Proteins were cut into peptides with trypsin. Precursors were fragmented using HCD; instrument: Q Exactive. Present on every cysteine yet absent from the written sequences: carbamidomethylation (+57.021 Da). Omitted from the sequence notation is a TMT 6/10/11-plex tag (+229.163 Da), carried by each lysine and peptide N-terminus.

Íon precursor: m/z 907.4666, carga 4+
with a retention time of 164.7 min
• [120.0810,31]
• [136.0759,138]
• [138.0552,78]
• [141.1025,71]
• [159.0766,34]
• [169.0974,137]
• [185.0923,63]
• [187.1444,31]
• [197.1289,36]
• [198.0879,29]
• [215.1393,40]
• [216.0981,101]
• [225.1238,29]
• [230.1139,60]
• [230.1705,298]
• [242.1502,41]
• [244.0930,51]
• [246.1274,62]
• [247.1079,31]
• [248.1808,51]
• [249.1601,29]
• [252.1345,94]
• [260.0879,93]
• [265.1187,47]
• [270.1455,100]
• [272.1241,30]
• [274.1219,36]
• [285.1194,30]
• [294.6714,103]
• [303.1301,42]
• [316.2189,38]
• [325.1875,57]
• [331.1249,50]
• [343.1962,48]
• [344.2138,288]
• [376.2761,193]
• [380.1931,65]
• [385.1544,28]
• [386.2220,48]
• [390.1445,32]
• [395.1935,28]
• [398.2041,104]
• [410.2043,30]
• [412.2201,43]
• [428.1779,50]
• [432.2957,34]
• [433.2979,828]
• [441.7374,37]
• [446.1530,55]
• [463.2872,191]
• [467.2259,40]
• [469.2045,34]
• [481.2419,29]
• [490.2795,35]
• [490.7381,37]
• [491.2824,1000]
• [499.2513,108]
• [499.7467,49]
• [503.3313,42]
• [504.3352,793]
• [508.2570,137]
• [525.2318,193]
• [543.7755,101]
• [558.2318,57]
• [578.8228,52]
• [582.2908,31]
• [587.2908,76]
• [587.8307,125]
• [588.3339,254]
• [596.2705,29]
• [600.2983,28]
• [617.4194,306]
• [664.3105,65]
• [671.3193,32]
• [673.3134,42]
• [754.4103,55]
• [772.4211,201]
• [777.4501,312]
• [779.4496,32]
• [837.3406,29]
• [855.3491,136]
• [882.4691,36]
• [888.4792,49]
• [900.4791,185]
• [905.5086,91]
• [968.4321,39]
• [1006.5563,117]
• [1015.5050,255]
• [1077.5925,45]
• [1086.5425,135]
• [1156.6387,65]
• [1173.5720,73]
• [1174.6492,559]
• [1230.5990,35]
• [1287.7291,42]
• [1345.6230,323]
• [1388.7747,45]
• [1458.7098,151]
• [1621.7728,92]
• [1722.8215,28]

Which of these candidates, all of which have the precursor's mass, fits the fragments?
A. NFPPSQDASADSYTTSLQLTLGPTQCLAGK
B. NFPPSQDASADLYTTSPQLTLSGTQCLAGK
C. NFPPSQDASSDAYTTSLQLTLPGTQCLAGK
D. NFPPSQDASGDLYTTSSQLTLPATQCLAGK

D, namely NFPPSQDASGDLYTTSSQLTLPATQCLAGK.

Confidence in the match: 99%
Interpreted peaks:
* 120.08 = imm F
* 136.08 = imm Y
* 141.10 = PA-CO internal
* 159.08 = AS internal
* 169.10 = PA internal
* 185.09 = PS internal
* 187.14 = LT-CO internal
* 197.13 = LT-H2O internal
* 198.09 = SQ-H2O internal
* 215.14 = LT internal
* 216.10 = SQ internal
* 230.11 = TQ internal
* 230.17 = intact tag
* 242.15 = QL internal
* 244.09 = QD internal
* 246.13 = CL-CO internal
* 247.11 = YT-H2O internal
* 252.13 = PAT-H2O internal
* 260.09 = SGD internal
* 265.12 = YT internal
* 270.15 = PAT internal
* 274.12 = CL internal
* 285.12 = SSQ-H2O internal
* 303.13 = SSQ internal
* 316.22 = a1
* 325.19 = QLT-H2O internal
* 331.12 = SQD internal
* 343.20 = QLT internal
* 344.21 = b1
* 376.28 = y1
* 390.14 = TQC internal
* 398.20 = PATQ internal
* 410.20 = PPSQ internal
* 428.18 = PSQD internal
* 433.30 = y2
* 463.29 = a2
* 491.28 = b2
* 504.34 = y3
* 525.23 = PPSQD internal
* 558.23 = PATQC internal
* 578.82 = y9-H2O^2
* 587.83 = y9^2
* 588.33 = b3
* 596.27 = PPSQDA internal
* 617.42 = y4
* 671.32 = PATQCL internal
* 754.41 = b5-H2O
* 772.42 = b5
* 777.45 = y5
* 882.47 = b6-H2O
* 888.48 = y6-NH3
* 900.48 = b6
* 905.51 = y6
* 1006.56 = y7
* 1015.51 = b7
* 1077.59 = y8
* 1086.54 = b8
* 1156.64 = y9-H2O
* 1173.57 = b9
* 1174.65 = y9
* 1230.60 = b10
* 1287.73 = y10
* 1345.62 = b11
* 1388.77 = y11
* 1458.71 = b12
* 1621.77 = b13
* 1722.82 = b14